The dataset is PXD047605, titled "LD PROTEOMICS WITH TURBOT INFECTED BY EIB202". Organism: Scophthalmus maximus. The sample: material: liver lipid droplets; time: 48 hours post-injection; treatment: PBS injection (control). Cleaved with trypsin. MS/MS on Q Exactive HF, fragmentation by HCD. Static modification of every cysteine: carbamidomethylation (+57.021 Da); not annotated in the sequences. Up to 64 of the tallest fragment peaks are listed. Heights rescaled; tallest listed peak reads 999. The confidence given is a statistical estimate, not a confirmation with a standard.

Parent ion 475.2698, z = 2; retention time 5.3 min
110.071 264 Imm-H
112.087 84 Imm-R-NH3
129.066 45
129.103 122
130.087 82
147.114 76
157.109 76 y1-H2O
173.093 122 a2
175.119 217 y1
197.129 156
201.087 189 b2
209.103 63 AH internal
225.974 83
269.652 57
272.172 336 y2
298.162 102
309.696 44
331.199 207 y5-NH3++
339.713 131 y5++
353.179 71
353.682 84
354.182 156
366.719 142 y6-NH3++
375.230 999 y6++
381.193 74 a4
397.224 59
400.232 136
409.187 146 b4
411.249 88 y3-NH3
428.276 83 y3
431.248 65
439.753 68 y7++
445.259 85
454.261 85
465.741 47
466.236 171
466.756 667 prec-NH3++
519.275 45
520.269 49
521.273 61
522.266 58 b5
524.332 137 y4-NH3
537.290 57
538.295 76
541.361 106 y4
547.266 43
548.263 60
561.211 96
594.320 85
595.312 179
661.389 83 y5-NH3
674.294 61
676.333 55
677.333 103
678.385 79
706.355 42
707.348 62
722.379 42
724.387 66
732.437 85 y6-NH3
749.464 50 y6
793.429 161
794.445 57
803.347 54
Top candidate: AEAHIRPR
Confidence: almost certain, 99%
Formula: C40H68N16O11 | Precursor error: -0.3 ppm | Matched intensity: 58% | Bonds covered: 7 of 7 | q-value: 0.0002 | Order taken from the database: none